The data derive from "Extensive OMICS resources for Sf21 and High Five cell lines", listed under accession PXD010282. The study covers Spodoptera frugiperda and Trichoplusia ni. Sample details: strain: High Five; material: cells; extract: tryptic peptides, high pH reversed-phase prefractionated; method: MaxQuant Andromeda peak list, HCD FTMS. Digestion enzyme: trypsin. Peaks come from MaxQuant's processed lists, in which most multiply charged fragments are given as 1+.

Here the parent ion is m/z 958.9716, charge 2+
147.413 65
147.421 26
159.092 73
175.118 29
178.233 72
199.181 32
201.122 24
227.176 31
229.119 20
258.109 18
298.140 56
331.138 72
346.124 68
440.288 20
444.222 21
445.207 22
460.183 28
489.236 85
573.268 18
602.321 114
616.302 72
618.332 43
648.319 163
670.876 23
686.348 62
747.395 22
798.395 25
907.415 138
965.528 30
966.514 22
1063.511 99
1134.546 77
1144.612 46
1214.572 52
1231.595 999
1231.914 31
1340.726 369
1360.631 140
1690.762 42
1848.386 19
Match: LLSGWEPAGVC[+57.0215]EALMQR 0.99
Mods: carbamidomethylation on C11
Theoretical neutral mass: 1915.9284 Da
Precursor error: +0.1 ppm
Explained intensity: 63%
Cleavages seen: 9 of 16
From protein: protein-serine/threonine phosphatase (LOC113499805, A0A7E5W6J7)
Protein's organism: Trichoplusia ni
Neutral mass: 1915.929 Da
Stretches of unproven order: S3-W5, G9-V10, A13-Q16
What each peak is:
- 1231.595: y11
- 1360.631: y12
- 907.415: y7
- 1063.511: y9
- 1134.546: y10
- 159.092: W immonium
- 616.302: y11^2
- 331.138: int(SGW)
- 686.348: b6
- 298.140: int(EPA)
- 1214.572: y11-17
- 618.332: y5
- 1690.762: y15
- 199.181: a2
- 227.176: b2
- 175.118: y1
- 460.183: int(SGWE)
- 201.122: int(LS)
- 747.395: y6
- 444.222: int(LSGW)